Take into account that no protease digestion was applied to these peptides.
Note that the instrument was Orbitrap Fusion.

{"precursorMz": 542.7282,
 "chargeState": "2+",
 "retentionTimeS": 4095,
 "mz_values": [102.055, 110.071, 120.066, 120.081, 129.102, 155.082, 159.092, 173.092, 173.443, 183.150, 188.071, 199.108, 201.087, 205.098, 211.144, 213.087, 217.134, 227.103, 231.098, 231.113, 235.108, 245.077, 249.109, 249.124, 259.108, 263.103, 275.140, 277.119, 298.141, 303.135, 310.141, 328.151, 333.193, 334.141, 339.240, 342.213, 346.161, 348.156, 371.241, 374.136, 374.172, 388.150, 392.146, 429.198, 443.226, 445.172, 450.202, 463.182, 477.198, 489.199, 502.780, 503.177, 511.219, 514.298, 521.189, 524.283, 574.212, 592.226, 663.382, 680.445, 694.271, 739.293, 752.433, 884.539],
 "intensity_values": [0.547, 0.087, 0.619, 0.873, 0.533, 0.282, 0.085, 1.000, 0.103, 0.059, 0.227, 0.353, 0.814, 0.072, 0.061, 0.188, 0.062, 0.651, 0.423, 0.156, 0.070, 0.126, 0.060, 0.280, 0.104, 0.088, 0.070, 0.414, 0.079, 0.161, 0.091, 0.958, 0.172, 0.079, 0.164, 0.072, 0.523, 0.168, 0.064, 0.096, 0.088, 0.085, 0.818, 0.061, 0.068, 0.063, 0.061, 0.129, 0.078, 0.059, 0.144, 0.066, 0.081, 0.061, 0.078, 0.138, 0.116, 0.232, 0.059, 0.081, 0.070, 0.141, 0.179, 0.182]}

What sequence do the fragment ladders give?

The neutral mass of the precursor (m/z 542.7282, 2+) is 1083.442 Da.

From the C-terminus, the y series, with water plus one proton (19.018) as its origin:
y1 120.066: +101.048 = T
y2 249.109: +129.043 = E
y3 346.161: +97.052 = P
Step from the final y ion to the whole peptide (MH+): 738.29 = a stretch that the mass alone does not identify

b series | from N-terminus | start H+ (1.007):
b2 201.087: +200.080 = perhaps A + E, or C + P (order unknown)
b3 348.156: +147.069 = F
b4 477.198: +129.042 = E
b5 592.226: +115.028 = D
b6 739.293: +147.067 = F
The whole peptide (MH+ - H2O) lies 327.15 above the last b ion, matching a stretch that the mass alone does not identify

That gives [200.080]FEDFPET; these steps do not settle the rest.

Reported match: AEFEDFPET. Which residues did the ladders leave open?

The gap of 200.080 is AE, calculated 200.080.
Whole peptide: calculated 1083.440 Da, measured 1083.442.

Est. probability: 0.99
Explained peaks:
173.092  a(2)
328.151  y(3)-H2O
120.081  immonium F
392.146  internal FED
201.087  b(2)
227.103  internal PE
120.066  y(1)
102.055  y(1)-H2O
346.161  y(3)
231.098  y(2)-H2O
277.119  internal EF
199.108  internal PE-CO
249.124  internal EF-CO
592.226  b(5)
348.156  b(3)
739.293  b(6)
245.077  internal ED
574.212  b(5)-H2O
259.108  internal EF-H2O
374.136  internal FED-H2O
374.172  internal FPE
263.103  internal DF
521.189  internal EFED
477.198  b(4)
235.108  internal DF-CO
249.109  y(2)
489.199  internal EDFP